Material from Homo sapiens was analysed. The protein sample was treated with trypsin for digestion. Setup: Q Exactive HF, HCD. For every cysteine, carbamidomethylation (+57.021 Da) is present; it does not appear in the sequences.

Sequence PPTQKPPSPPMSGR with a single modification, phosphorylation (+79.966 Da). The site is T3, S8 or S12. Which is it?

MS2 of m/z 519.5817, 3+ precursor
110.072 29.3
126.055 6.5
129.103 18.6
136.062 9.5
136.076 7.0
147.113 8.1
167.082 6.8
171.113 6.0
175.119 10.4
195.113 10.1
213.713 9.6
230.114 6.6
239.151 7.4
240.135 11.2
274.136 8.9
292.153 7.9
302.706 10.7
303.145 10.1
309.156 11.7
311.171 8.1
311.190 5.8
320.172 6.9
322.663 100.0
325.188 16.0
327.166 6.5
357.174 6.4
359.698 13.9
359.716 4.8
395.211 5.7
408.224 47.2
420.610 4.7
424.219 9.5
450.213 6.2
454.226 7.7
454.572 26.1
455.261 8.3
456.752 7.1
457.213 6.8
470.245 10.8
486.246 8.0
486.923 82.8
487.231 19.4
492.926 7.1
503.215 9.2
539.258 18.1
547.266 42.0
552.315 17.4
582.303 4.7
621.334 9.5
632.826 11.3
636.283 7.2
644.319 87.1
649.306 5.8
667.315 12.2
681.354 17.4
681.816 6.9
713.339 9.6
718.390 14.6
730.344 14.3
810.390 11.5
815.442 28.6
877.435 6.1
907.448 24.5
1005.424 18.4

The modification resides on S8; written in full, PPTQKPPS[Phospho]PPMSGR. S8 accounts for y6++ at 322.663, y5 at 547.266 and y6 at 644.319, which S12 cannot do. Ion(s) b6++ at 325.188, b5 at 552.315 and y9 at 1005.424: match for S8, no match for T3.

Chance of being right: 99%
Explained peaks:
* 175.119 = y1
* 195.113 = b2
* 230.114 = int TQ
* 274.136 = y5++
* 309.156 = int PTQ-H2O
* 322.663 = y6++
* 325.188 = b6++
* 327.166 = int PTQ
* 357.174 = y7-H3PO4++
* 408.224 = b8-H3PO4++
* 424.219 = b4
* 450.213 = y4
* 454.226 = y9-H3PO4++
* 455.261 = int PTQK
* 456.752 = b9-H3PO4++
* 457.213 = b8++
* 486.923 = parent-H3PO4+++
* 487.231 = y13+++
* 503.215 = y9++
* 547.266 = y5
* 552.315 = b5
* 582.303 = y11-H3PO4++
* 632.826 = y12-H3PO4++
* 644.319 = y6
* 681.354 = y13-H3PO4++
* 681.816 = y12++
* 713.339 = y7-H3PO4
* 730.344 = y13++
* 810.390 = y8-H3PO4
* 815.442 = b8-H3PO4
* 907.448 = y9-H3PO4
* 1005.424 = y9